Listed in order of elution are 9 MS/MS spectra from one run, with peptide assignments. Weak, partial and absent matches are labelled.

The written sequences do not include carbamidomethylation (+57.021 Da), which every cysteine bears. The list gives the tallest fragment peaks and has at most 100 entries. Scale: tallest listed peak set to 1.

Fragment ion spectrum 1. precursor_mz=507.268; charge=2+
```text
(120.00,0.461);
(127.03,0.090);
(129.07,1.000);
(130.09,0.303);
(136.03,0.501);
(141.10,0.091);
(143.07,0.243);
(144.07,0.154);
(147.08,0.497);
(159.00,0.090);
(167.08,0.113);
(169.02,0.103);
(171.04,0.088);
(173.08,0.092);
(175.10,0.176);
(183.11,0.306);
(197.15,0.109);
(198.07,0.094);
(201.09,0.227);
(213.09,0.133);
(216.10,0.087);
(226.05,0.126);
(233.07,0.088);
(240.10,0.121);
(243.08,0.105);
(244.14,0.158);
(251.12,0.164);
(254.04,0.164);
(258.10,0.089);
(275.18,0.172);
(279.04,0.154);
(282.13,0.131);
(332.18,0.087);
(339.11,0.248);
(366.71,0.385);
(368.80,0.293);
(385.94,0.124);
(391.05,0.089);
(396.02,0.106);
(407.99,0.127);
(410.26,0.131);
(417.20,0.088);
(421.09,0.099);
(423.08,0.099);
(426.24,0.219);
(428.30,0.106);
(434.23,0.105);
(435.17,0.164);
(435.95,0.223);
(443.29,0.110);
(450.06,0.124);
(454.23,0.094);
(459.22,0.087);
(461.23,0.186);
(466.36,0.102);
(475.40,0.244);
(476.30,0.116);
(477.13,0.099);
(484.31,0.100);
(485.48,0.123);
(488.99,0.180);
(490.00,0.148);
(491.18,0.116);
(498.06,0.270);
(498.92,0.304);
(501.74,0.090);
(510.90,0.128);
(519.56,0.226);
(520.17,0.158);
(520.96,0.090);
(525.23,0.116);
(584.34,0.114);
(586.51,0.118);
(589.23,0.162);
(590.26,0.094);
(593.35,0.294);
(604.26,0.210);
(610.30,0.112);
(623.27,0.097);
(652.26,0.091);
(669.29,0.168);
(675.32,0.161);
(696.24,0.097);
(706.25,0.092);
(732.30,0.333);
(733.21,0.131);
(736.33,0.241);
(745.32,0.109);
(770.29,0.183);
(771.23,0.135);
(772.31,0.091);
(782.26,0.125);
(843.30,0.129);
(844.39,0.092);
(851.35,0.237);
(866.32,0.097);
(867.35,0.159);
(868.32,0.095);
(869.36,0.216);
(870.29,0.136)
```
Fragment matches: y1 +K = 147.08, y2 +K = 275.18, y5 +EAE = 604.26, y6 +A = 675.32, y7 +G = 732.30, y7^2 = 366.71, b2 +(pyro)-QG = 169.02, b3 +I = 282.13, b4 +G = 339.11, b7 +AEA = 610.30, b9 +EK = 867.35, y1-H2O = 129.07, y2-NH3 = 258.10, a2 = 141.10, a3 = 254.04, y7+i = 733.21, b9+i = 868.32
Likeliest peptide: (pyro)-QGIGAEAEKK
Certainty: 95%

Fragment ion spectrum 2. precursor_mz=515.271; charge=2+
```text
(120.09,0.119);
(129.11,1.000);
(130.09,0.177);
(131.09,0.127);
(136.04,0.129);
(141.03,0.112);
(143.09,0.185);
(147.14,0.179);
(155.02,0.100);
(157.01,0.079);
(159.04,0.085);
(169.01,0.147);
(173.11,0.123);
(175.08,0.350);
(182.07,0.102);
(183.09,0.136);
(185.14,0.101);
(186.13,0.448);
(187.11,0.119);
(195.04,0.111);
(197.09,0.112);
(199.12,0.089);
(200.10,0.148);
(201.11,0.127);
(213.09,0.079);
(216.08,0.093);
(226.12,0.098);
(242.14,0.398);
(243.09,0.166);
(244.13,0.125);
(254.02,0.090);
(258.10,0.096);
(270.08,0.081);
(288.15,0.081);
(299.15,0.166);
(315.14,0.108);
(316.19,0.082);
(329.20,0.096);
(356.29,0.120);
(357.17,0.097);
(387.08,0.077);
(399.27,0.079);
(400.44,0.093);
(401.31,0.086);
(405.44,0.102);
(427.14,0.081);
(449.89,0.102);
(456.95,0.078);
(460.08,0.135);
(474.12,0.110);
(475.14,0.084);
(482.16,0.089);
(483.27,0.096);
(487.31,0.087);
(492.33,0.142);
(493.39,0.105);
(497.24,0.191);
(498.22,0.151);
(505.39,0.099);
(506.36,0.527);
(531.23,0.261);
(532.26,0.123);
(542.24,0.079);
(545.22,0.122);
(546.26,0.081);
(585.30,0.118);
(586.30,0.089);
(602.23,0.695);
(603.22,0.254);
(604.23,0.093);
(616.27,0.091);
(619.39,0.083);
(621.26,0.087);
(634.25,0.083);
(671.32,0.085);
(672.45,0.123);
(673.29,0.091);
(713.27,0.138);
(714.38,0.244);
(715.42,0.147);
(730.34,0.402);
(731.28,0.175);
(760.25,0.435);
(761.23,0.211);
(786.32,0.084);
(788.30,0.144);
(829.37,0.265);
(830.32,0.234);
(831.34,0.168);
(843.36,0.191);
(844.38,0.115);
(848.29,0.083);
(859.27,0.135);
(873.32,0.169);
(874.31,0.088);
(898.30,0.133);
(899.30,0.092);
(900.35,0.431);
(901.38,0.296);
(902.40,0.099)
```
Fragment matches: y1 +R = 175.08, y4 +DPS = 474.12, y5 +K = 602.23, b2 +QA = 200.10, b3 +D = 315.14, b6 +LKD = 671.32, y1-H2O = 157.01, y4-NH3 = 456.95, b2-H2O = 182.07, b2-NH3 = 183.09, parent-H2O^2 = 506.36, y5+i = 603.22
Likeliest peptide: QADLKDPSR
Certainty: 90%

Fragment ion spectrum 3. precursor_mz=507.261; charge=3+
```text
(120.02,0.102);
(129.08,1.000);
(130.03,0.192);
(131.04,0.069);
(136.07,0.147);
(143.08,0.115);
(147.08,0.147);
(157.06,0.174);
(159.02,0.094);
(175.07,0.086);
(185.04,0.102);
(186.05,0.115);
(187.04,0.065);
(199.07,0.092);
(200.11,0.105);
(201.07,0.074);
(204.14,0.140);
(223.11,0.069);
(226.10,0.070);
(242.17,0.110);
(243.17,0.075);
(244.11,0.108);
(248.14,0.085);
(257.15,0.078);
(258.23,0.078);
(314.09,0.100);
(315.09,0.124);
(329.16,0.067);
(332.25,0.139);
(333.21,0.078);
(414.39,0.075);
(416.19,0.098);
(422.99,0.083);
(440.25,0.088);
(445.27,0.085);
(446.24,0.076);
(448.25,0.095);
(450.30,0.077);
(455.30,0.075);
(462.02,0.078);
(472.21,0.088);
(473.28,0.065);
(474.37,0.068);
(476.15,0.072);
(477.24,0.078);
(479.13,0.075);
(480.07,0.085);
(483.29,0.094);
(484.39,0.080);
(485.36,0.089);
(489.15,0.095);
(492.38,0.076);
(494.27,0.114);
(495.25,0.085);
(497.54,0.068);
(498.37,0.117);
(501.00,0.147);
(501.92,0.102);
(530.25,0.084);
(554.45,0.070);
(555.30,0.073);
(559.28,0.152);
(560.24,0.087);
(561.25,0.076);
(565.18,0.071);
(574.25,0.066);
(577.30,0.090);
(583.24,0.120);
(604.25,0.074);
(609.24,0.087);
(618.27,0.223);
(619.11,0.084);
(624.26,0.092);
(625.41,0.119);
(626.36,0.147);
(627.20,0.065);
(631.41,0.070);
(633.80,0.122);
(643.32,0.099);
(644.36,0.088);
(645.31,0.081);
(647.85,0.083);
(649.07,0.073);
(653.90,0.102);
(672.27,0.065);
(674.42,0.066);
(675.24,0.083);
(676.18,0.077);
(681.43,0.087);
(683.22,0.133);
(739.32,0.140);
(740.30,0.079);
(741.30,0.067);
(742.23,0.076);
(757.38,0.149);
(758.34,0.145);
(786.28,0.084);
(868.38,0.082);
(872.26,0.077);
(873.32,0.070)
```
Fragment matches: y1 +K = 147.08, y4 +RHD = 555.30, y5 +A = 626.36, b6^2 = 315.09, b7 +K = 757.38, b9^2 +HA = 483.29, y1-H2O = 129.08, y2-H2O = 244.11, b4 or y11^3 = 445.27, y5+i = 627.20
Likeliest peptide: DAEEALKHARHDK
Certainty: 80%

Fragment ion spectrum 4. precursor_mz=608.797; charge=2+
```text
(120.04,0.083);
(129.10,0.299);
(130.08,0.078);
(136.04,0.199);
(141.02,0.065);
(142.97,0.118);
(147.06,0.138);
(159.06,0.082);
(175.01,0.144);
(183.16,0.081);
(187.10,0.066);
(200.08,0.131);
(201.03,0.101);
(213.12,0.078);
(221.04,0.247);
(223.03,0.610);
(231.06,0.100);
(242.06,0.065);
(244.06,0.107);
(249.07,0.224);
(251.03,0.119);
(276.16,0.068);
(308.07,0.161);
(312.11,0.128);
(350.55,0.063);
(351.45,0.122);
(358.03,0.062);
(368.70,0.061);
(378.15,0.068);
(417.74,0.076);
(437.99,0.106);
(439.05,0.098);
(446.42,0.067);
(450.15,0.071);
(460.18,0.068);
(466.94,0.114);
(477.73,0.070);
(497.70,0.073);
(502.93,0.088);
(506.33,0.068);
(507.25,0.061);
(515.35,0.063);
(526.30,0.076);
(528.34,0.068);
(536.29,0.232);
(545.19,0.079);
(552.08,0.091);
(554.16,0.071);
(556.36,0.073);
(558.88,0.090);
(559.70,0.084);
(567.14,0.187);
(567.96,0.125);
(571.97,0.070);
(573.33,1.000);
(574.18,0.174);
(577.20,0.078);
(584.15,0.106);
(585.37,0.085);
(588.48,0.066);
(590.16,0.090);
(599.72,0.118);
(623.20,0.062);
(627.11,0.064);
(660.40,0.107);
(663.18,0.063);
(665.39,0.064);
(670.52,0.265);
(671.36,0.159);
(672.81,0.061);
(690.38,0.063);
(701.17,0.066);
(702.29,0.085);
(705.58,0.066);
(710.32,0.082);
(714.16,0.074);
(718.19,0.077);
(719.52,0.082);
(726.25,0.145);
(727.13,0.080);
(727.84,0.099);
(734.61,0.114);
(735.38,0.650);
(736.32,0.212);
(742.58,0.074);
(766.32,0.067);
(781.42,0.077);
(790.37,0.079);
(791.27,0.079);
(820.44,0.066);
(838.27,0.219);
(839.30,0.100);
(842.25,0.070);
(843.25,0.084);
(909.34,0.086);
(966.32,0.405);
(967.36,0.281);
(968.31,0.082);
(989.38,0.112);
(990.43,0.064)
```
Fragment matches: y1 +K = 147.06, y2 +E = 276.16, y5 +ALY = 623.20, y6 +S = 710.32, y7 +A = 781.42, y8 +G = 838.27, y9 +A = 909.34, y10 +G = 966.32, b2 +SY = 251.03, b3 +G = 308.07, y1-H2O = 129.10, y8-H2O = 820.44, a2 = 223.03, parent-H2O^2 = 599.72, imm(Y) = 136.04, y8+i = 839.30, y10+i = 967.36
Likeliest peptide: SYGAGASALYEK
Certainty: 99%

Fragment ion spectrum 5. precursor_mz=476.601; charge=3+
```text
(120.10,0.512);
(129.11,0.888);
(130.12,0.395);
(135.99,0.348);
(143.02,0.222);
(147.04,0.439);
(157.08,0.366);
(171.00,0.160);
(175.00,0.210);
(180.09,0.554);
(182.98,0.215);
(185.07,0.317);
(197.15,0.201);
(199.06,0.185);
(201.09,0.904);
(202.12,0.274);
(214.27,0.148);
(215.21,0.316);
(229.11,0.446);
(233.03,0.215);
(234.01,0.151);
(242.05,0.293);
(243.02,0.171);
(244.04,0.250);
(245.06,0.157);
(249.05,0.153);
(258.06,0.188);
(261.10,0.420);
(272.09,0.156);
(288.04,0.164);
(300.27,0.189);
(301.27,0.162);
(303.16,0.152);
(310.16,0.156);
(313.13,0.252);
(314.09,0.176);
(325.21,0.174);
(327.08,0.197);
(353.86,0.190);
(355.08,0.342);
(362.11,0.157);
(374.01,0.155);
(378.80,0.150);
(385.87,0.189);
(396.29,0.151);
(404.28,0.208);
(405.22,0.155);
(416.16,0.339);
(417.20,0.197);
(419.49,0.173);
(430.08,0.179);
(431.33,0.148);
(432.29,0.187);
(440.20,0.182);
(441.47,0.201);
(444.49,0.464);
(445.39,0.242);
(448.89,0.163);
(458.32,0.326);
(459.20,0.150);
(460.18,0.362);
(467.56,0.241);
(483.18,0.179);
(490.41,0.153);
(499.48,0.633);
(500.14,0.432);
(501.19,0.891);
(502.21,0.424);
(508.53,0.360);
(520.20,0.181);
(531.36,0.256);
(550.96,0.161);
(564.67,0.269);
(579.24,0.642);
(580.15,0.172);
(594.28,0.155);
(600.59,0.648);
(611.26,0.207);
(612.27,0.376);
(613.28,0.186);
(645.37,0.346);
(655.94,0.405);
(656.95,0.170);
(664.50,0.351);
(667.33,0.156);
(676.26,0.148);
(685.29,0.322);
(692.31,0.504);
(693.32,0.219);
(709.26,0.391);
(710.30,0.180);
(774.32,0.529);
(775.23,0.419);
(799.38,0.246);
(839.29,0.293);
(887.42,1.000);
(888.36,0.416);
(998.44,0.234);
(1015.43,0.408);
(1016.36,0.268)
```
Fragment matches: y1 +R = 175.00, y2 +L = 288.04, y3 +K = 416.16, y4 +D = 531.36, y5 +N = 645.37, y6 +E = 774.32, y7 +L = 887.42, y7^2 = 444.49, y8 +Q = 1015.43, y8^2 = 508.53, y9^2 +L = 564.67, y10^2 +A = 600.59, b2 +VE = 229.11, b3 +A = 300.27, y1-H2O = 157.08, a2 = 201.09, a3 = 272.09, y7+i = 888.36, y8+i = 1016.36
Likeliest peptide: VEALQLENDKLR
Certainty: 99%

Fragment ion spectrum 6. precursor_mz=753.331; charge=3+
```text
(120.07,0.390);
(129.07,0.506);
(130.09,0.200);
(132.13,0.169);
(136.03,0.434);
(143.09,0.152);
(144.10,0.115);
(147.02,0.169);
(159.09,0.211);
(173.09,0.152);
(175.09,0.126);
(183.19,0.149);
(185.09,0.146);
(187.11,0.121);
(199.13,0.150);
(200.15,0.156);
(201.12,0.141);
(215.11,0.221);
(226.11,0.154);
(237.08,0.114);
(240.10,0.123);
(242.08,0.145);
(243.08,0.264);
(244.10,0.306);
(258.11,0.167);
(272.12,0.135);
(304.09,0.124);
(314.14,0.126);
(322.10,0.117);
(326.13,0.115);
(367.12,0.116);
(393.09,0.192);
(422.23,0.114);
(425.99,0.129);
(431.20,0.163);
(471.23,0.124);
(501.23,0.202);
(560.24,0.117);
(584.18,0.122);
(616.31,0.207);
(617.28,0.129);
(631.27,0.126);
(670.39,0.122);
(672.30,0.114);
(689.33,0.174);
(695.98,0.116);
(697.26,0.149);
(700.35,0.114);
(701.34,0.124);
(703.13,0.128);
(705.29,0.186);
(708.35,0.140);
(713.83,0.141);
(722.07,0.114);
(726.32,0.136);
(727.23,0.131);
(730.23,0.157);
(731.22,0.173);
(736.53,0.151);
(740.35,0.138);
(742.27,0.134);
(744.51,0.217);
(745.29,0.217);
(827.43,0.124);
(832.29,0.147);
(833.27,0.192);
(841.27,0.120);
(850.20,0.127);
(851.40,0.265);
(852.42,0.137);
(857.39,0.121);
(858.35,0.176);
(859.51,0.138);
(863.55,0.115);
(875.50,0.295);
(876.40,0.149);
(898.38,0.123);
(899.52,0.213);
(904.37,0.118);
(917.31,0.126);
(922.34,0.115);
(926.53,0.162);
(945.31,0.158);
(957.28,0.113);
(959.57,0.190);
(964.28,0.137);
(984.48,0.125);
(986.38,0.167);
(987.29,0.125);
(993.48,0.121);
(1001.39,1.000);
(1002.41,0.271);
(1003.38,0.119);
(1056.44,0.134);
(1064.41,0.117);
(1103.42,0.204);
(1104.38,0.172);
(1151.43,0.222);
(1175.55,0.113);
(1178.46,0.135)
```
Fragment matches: y1 +K = 147.02, y3 +HF = 431.20, y5 +GQ = 616.31, y6 +E = 745.29, y7 +L = 858.35, y8 +S = 945.31, y9 +G = 1002.41, y10 +T = 1103.42, y12^2 +SA = 631.27, y14^2 +AF = 740.35, b7 = 850.20, y1-H2O = 129.07, y15^2 or b7-NH3 = 833.27, b19^2 or y19-H2O^2 = 1056.44, imm(F) = 120.07, imm(W) = 159.09, y9+i = 1003.38, y10+i = 1104.38
Likeliest peptide: QCGSCWAFSATGSLEGQHFK
Certainty: 99%

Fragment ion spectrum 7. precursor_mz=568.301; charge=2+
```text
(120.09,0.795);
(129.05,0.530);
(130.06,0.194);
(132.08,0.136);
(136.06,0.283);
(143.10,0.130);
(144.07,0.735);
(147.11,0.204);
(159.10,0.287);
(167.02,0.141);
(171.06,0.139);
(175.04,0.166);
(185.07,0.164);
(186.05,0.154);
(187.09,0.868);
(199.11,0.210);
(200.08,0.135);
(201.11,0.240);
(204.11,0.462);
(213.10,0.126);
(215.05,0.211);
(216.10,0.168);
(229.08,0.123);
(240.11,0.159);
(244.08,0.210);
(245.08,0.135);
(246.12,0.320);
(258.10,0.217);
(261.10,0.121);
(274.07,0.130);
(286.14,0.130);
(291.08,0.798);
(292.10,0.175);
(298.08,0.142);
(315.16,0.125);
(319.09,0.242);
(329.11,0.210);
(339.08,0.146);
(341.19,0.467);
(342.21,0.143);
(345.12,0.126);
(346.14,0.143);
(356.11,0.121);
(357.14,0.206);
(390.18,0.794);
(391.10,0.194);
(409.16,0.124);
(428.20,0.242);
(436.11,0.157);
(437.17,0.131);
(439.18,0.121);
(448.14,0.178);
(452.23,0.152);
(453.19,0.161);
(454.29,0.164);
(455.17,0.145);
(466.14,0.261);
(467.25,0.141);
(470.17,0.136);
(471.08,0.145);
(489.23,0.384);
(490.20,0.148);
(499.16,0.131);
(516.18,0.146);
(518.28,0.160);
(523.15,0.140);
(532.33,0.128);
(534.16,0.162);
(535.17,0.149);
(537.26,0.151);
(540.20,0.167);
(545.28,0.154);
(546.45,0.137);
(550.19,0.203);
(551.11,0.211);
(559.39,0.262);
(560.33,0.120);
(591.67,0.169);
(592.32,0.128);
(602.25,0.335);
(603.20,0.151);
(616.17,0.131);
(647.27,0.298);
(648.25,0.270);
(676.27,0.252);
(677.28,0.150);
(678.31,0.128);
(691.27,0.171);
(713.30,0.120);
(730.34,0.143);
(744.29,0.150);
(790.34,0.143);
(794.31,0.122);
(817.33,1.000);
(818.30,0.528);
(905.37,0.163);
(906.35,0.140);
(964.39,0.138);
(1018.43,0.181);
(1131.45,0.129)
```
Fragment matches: no ion series assigned
Likeliest peptide: no peptide assigned

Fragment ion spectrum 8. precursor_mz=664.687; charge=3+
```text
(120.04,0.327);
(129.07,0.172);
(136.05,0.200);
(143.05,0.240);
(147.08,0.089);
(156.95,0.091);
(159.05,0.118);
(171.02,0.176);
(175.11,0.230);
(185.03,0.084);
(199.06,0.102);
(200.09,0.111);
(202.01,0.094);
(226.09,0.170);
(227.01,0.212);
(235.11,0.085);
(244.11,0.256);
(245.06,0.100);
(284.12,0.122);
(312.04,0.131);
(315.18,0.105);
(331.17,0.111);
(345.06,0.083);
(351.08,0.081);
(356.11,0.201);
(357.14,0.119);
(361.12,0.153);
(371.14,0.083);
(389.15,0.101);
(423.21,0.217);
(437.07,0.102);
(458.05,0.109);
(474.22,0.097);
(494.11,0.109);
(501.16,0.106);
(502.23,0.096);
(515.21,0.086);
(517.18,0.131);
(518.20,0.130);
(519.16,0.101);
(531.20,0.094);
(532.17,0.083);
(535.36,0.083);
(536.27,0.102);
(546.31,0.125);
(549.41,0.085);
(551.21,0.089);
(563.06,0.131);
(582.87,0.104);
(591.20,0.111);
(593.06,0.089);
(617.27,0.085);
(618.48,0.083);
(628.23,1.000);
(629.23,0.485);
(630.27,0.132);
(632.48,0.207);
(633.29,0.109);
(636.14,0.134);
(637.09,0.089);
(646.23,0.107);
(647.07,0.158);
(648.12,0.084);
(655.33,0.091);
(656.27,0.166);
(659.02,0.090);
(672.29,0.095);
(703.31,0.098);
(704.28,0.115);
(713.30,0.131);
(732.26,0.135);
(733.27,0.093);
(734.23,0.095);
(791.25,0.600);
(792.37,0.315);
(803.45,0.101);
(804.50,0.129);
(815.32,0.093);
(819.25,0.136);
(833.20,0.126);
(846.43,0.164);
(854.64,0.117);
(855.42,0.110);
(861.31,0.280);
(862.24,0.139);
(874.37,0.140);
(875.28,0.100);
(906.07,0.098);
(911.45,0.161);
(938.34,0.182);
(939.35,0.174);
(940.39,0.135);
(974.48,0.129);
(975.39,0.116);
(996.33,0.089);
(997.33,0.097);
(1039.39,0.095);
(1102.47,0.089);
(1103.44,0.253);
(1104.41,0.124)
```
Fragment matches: y1 +R = 175.11, y4 +VNE = 517.18, y6 +SQ = 732.26, y9^2 +KYT = 563.06, y13^2 = 791.25, y15^2 +IQ = 911.45, b2 +AV = 171.02, b3 +I = 284.12, y5-NH3 = 628.23, imm(Y) = 136.05, y5-NH3+i = 629.23
Likeliest peptide: AVIQDLLDKYTSQVNER
Certainty: 95%

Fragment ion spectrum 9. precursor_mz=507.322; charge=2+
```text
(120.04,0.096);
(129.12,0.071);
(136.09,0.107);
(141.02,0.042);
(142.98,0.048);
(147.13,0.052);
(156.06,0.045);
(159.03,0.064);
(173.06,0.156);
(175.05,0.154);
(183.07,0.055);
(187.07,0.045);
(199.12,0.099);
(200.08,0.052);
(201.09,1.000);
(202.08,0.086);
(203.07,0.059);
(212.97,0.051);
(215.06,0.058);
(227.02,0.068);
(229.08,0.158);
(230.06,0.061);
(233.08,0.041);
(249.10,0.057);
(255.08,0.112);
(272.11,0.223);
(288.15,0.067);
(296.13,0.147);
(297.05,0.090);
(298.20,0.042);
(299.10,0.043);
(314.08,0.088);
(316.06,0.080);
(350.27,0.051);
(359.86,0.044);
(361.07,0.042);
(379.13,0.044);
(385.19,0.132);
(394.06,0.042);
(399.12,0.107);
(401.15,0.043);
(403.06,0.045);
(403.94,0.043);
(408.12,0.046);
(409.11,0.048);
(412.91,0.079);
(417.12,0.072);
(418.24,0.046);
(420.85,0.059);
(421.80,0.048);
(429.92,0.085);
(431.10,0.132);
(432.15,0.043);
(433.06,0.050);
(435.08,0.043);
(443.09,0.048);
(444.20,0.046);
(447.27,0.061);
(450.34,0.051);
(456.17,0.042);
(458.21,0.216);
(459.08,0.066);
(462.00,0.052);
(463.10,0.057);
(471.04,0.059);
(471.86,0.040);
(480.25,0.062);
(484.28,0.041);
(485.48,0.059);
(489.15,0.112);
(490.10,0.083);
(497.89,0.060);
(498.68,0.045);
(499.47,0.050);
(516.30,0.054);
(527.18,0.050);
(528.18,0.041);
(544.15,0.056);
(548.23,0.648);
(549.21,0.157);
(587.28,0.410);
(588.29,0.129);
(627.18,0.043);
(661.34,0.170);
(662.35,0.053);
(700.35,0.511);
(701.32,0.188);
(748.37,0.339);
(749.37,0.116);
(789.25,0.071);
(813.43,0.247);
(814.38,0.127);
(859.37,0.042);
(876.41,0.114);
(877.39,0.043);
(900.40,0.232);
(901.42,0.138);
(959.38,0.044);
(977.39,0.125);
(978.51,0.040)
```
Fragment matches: y1 +R = 175.05, y2 +L = 288.15, y3 +L = 401.15, y4 +G = 458.21, y5 +E = 587.28, y6 +L = 700.35, y7 +I = 813.43, y8 +S = 900.40, b2 +LS = 201.09, b3 +I = 314.08, b2-H2O = 183.07, b3-H2O = 296.13, a2 = 173.06, y4+i = 459.08, y5+i = 588.29, y6+i = 701.32, y7+i = 814.38, y8+i = 901.42
Likeliest peptide: LSILEGLLR
Certainty: 98%

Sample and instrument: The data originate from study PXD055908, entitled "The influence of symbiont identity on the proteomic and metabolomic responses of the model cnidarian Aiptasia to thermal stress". Sample species: Exaiptasia diaphana. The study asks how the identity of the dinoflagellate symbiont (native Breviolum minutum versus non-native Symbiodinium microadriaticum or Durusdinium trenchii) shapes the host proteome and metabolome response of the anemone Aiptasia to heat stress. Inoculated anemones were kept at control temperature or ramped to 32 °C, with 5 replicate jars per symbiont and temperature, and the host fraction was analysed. Sample conditions: material: host tissue fraction (symbionts removed). Protease: trypsin. Peptides were fragmented with HCD and the spectra were recorded on Orbitrap Fusion Lumos. MS2 resolution: low (0.5 m/z tolerance).